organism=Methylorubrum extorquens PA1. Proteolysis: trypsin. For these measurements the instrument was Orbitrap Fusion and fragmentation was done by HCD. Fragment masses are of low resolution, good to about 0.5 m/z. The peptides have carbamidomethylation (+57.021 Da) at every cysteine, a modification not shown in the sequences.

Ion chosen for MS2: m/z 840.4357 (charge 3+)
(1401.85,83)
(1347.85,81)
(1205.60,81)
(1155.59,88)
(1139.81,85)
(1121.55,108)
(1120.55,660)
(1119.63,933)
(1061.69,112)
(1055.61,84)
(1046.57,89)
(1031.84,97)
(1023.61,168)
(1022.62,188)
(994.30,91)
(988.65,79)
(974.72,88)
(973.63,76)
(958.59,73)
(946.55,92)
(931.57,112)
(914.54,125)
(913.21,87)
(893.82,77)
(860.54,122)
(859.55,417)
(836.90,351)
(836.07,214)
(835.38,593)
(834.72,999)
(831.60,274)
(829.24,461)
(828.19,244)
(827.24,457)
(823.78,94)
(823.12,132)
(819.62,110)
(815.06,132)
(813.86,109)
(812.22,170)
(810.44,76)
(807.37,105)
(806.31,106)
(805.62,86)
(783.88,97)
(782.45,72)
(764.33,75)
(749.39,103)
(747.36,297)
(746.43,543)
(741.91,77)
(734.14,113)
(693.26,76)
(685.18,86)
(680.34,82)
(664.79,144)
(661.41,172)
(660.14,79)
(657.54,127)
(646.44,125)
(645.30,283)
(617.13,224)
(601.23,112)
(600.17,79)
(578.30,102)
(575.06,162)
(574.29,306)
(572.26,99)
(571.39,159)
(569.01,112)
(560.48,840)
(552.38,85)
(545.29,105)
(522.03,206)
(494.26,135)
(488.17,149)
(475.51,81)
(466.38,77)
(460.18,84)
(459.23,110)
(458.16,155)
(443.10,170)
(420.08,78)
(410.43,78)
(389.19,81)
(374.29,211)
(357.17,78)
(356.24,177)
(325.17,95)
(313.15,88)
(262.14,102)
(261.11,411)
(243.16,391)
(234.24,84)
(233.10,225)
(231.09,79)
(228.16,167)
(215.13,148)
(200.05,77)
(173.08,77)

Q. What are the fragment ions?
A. 574.29 is y6 | 645.30 is y7 | 746.43 is y8 | 859.55 is y9 | 1022.62 is y10 | 1119.63 is y11 | 560.48 is y11^2 | 617.13 is y12^2 | 243.16 is b2 | 356.24 is b3 | 931.57 is b9 | 466.38 is b9^2 | 749.39 is b14^2 | 973.63 is b18^2 | 1155.59 is b11-H2O | 215.13 is a2 | 834.72 is parent-H2O^3 | 646.44 is y7 M+1 | 747.36 is y8 M+1 | 860.54 is y9 M+1 | 1120.55 is y11 M+1

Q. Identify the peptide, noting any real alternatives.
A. IELSSATQTEINLPYITADASGPK [high]

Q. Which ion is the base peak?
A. Identity of m/z 834.72: parent-H2O^3 - the whole peptide after loss of water.

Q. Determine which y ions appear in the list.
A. y6, y7, y8, y9, y10, y11 and y12.